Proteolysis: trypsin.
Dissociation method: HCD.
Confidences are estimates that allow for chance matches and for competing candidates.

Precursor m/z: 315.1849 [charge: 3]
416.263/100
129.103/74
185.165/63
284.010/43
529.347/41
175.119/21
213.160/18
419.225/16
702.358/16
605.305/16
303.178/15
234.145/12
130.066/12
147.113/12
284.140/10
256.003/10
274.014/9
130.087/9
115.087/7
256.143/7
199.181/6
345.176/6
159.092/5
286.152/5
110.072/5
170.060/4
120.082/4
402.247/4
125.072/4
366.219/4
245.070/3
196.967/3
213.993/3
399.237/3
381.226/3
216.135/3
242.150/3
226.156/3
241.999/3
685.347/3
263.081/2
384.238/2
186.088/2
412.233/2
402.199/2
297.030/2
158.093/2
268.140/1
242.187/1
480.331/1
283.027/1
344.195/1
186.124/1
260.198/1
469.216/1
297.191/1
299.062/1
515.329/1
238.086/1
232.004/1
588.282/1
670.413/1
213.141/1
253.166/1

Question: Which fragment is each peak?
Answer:
129.103: y1-H2O
419.225: y4
702.358: y6
605.305: y5
234.145: y2
147.113: y1
130.087: y1-NH3
345.176: y3-NH3
159.092: imm. W
216.135: y2-H2O
402.199: y4-NH3
242.187: b2
344.195: y3-H2O
588.282: y5-NH3

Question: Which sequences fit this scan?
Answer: LKPWGQSK
Certainty: secure, 99%

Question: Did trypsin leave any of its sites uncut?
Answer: No missed sites.

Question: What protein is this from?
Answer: Nucleolar and spindle-associated protein 1 (NUSAP1, Q9BXS6), residues 377 to 384.